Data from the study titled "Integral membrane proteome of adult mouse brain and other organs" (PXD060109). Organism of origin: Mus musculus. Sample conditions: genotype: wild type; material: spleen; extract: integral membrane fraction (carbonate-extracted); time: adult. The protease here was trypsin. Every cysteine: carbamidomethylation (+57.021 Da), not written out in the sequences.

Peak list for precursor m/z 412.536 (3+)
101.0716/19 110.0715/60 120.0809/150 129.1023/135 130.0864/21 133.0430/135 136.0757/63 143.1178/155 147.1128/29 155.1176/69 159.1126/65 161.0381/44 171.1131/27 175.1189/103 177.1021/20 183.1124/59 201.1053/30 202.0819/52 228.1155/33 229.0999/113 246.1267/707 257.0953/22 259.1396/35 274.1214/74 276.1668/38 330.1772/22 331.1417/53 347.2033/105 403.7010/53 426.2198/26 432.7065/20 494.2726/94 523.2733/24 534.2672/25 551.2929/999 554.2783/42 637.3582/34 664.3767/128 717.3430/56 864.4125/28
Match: GLSNFYQNHR, 95%
Molecular formula: C54H78N18O16
Calculated mass: 1234.5843 Da
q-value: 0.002
From protein: Cell cycle control protein 50A (Tmem30a, Q8VEK0)
Species: Mus musculus
Measured neutral mass: 1234.586 Da
Residues whose order the peaks leave open: G1-L2, S3-N4, N8-H9
What each peak is: 101.0716: immonium Q, 110.0715: immonium H, 120.0809: immonium F, 136.0757: immonium Y, 143.1178: a2, 171.1131: b2, 175.1189: y1, 426.2198: y3, 432.7065: y6++, 554.2783: y4, 717.3430: y5, 864.4125: y6